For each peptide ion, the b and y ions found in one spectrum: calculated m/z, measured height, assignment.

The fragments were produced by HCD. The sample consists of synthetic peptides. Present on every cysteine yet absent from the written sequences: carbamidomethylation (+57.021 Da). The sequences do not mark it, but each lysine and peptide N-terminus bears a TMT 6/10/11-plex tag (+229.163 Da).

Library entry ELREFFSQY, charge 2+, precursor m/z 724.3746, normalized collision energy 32
182.081 15 y1
310.140 11 y2
359.213 28 b1
379.224 16 b4^2+
397.172 9 y3
452.758 14 b5^2+
472.297 10 b2
526.292 18 b6^2+
544.240 3 y4
569.808 36 b7^2+
628.398 9 b3
633.838 100 b8^2+
757.441 9 b4
904.509 6 b5
976.452 6 y7
1051.577 15 b6
1089.536 28 y8
1138.609 16 b7
1266.668 7 b8

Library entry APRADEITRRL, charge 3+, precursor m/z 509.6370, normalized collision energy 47
273.180 6 y4^2+
277.684 35 b3^2+
288.203 26 y2
301.207 99 b1
313.203 7 b4^2+
329.722 6 y5^2+
370.716 100 b5^2+
394.243 11 y6^2+
398.260 1 b2
435.238 39 b6^2+
444.304 2 y3
451.756 1 y7^2+
491.780 8 b7^2+
542.303 8 b8^2+
545.352 3 y4
620.354 17 b9^2+
625.398 3 b4
740.425 7 b5
787.478 3 y6
869.468 4 b6

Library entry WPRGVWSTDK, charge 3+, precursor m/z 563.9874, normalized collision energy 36
335.205 20 b3^2+
376.276 100 y1
416.250 30 b1
491.303 30 y2
592.350 50 y3
637.856 40 y9^2+
657.843 70 b9^2+
679.382 70 y4
865.462 30 y5
1021.552 10 y7

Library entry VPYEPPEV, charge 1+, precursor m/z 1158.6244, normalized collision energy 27
329.239 33 b1
344.182 5 y3
426.291 2 b2
441.234 65 y4
570.277 3 y5
589.355 10 b3
718.397 100 b4
815.450 7 b5
830.393 43 y7
1041.545 4 b7

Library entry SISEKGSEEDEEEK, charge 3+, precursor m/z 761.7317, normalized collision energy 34
317.202 26 b1
376.276 39 y1
430.286 18 b2
502.313 22 b5^2+
505.318 26 y2
517.318 7 b3
530.824 11 b6^2+
574.340 13 b7^2+
634.361 17 y3
638.861 37 b8^2+
646.361 14 b4
703.382 27 b9^2+
760.896 100 b10^2+
763.404 43 y4
819.417 17 y10^2+
825.417 18 b11^2+
878.430 12 y5
883.938 4 y11^2+
889.938 15 b12^2+
927.454 15 y12^2+
954.460 13 b13^2+
983.997 9 y13^2+
1003.619 1 b5
1007.473 9 y6
1223.548 2 y8
1280.569 4 y9

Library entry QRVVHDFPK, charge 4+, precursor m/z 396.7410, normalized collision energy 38
120.081 74 imm F
237.168 29 y2^2+
257.669 14 b2^2+
283.847 16 b5^3+
307.203 6 b3^2+
322.189 19 b6^3+
356.737 41 b4^2+
358.229 2 b1
376.276 75 y1
425.266 54 b5^2+
473.328 83 y2
482.780 100 b6^2+
514.330 3 b2
556.314 3 b7^2+
620.397 2 y3
712.467 5 b4

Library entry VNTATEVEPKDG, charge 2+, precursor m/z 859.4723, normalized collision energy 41
443.282 45 b2
544.329 37 b3
548.324 8 y3
615.366 29 b4
645.377 100 y4
716.414 19 b5
774.419 13 y5
821.956 2 b11^2+
845.457 46 b6
873.488 6 y6
944.525 16 b7
1002.531 3 y7
1073.568 16 b8
1103.578 1 y8
1275.663 1 y10

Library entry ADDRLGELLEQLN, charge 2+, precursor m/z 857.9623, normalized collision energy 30
246.145 1 y2
416.234 4 b2
493.759 1 b7^2+
531.261 3 b3
550.301 1 b8^2+
606.843 2 b9^2+
671.364 5 b10^2+
735.393 11 b11^2+
791.936 8 b12^2+
858.457 100 y7
1184.663 1 y10

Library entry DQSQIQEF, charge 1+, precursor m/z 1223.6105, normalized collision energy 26
345.197 15 b1
423.187 2 y3
473.256 17 b2
560.288 16 b3
688.346 71 b4
801.430 100 b5
879.421 3 y7
929.489 68 b6
1058.532 96 b7

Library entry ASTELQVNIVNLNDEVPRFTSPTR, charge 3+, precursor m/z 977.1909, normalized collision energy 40
175.119 39 y1
276.167 1 y2
301.207 24 b1
373.219 9 y3
388.239 17 b2
460.251 9 y4
481.264 12 y8^2+
489.287 16 b3
530.799 14 y9^2+
561.299 8 y5
595.320 29 y10^2+
618.330 100 b4
652.833 2 y11^2+
708.367 14 y6
709.855 2 y12^2+
731.414 52 b5
766.397 3 y13^2+
823.418 3 y14^2+
859.472 74 b6
872.952 3 y15^2+
929.495 3 y16^2+
958.541 21 b7
961.521 5 y8
986.516 4 y17^2+
1036.050 3 y18^2+
1060.590 2 y9
1072.584 31 b8
1100.079 2 y19^2+
1111.603 2 b18^2+
1156.621 4 y20^2+
1185.668 8 b9
1189.632 6 y10
1284.736 3 b10
1315.183 1 y23^2+
1378.227 2 b23^2+
1398.779 1 b11

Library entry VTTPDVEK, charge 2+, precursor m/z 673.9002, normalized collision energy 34
329.239 100 b1
376.276 53 y1
408.737 7 y5^2+
430.286 45 b2
459.261 1 y6^2+
505.318 20 y2
531.334 70 b3
604.387 76 y3
719.414 6 y4
743.414 52 b5
816.466 83 y5
842.482 8 b6
917.514 18 y6
971.525 12 b7
1018.562 47 y7